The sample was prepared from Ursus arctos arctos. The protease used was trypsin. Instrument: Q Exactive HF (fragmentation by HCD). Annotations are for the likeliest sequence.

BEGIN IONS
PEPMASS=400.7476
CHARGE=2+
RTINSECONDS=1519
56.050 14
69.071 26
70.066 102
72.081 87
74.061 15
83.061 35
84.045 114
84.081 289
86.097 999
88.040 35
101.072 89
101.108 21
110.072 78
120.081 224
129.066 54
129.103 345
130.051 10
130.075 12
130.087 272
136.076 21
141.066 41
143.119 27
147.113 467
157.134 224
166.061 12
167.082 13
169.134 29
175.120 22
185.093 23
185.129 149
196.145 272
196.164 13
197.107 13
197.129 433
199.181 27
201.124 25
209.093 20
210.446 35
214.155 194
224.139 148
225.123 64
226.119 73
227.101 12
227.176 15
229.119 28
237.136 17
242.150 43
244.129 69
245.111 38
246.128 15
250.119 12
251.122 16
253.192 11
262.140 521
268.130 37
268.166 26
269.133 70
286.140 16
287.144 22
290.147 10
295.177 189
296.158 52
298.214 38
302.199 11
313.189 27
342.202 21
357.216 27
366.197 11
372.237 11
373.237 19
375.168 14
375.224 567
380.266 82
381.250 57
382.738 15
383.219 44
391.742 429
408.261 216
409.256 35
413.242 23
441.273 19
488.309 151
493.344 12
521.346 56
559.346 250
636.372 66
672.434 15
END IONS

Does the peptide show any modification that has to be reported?
No modification to report.

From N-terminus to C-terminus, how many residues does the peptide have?
The peptide has 7 residues.

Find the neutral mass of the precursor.
It is 799.481 Da, since (m/z − 1.00728) × 2 gives that value.

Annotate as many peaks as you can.
  147.113 y1 +K
  262.140 y2 +D
  375.224 y3 +L
  488.309 y4 +I
  559.346 y5 +A
  672.434 y6 +L
  242.150 b2 +QL
  313.189 b3 +A
  129.103 y1-18
  130.087 y1-17
  244.129 y2-18
  245.111 y2-17
  357.216 y3-18
  224.139 b2-18
  225.123 b2-17
  295.177 b3-18
  296.158 b3-17
  408.261 b4-18
  521.346 b5-18
  636.372 b6-18
  101.072 a1
  214.155 a2
  391.742 p-18^2
  157.134 internal-LA-28
  185.129 internal-LA
  199.181 internal-IL-28
  201.124 internal-LD-28
  227.176 internal-IL
  229.119 internal-LD
  298.214 internal-LAI
  342.202 internal-ILD
  413.242 internal-AILD
  84.045 immonium Q-17
  84.081 immonium K-17
  86.097 immonium L/I
  88.040 immonium D
  101.108 immonium K

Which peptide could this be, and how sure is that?
QLAILDK - secure, 99%